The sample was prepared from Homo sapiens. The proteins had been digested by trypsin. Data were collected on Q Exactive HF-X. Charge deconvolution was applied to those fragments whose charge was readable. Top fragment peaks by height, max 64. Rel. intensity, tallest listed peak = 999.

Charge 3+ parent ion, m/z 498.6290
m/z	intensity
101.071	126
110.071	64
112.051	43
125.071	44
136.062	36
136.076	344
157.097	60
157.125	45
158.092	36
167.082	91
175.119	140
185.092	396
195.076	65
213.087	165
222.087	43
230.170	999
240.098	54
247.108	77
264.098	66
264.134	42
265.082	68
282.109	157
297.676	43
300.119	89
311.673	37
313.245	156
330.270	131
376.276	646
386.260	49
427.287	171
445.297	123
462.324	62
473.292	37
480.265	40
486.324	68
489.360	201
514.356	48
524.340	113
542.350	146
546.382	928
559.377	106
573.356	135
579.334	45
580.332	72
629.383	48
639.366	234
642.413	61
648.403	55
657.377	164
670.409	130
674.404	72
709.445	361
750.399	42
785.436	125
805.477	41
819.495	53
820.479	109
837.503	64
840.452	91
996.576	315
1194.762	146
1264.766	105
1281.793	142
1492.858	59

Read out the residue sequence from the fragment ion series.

The precursor ion at m/z 498.6290 carries charge 3+, so its neutral mass is 1492.865 Da.

The y series is read from the C-terminus and starts from water plus a proton (19.018):
y1 376.276: +357.258 = K(+229.16)
y2 489.360: +113.084 = L/I
y3 546.382: +57.022 = G
y4 709.445: +163.063 = Y
y5 837.503: +128.058 = Q
y6 1194.762: +357.259 = K(+229.16)
y7 1281.793: +87.031 = S
Subtract the last y ion from the whole peptide (MH+): 212.08 = a gap that fits D + P (order open)

Stepping through the b ions from the N-terminus, beginning from a proton (1.007):
b2 213.087: +212.080 = a gap that fits D + P (order open)
b3 300.119: +87.032 = S
b4 657.377: +357.258 = K(+229.16)
b5 785.436: +128.059 = Q

These singly charged ions give only part of the sequence: [212.080 Da]SK(+229.16)QYGLK(+229.16). I and L are not distinguished.

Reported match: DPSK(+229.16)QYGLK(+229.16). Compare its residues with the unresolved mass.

The gap of 212.080 is DP, calculated 212.080.
Calculated mass 1492.866 Da; observed 1492.865 Da.

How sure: 99%
Fragment annotation: cleaved tag at 230.17, y3 at 546.38, y1 at 376.28, a2 at 185.09, y4 at 709.45, Imm-Y at 136.08, b4-18 at 639.37, y2 at 489.36, int. SK(+229.16)-18 at 427.29, b2 at 213.09, b4 at 657.38, b3-18 at 282.11, y6 at 1194.76, int. PSK(+229.16) at 542.35, y7 at 1281.79, int. SK(+229.16)Q at 573.36, int. PSK(+229.16)Q at 670.41, Imm-Q at 101.07, b5 at 785.44, int. SK(+229.16) at 445.30, int. PSK(+229.16)-18 at 524.34, y5-17 at 820.48, y7-17 at 1264.77, b3 at 300.12, int. K(+229.16)Q at 486.32, b2-18 at 195.08, y5 at 837.50, a4 at 629.38